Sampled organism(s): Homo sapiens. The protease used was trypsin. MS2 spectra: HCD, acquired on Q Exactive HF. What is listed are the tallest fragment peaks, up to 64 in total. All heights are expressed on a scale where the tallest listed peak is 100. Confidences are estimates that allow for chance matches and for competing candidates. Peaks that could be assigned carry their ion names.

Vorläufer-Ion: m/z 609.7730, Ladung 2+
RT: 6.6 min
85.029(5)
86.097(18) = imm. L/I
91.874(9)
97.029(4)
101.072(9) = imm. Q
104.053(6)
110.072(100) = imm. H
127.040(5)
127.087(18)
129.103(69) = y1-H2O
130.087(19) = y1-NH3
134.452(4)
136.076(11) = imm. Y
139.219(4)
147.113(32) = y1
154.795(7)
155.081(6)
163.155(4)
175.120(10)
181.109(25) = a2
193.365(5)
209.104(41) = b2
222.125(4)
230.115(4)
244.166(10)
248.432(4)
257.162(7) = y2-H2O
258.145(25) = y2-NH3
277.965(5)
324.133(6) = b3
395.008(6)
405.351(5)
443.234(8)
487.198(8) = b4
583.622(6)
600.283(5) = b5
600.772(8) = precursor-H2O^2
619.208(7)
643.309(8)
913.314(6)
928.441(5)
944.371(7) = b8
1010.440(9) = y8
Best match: HADYLNDDQK - confident
Mods: none
Elemental formula: C51H75N15O20
Calculated monoisotopic mass: 1217.5313 Da
Bonds covered: 6 of 9
Neutral mass: 1217.531 Da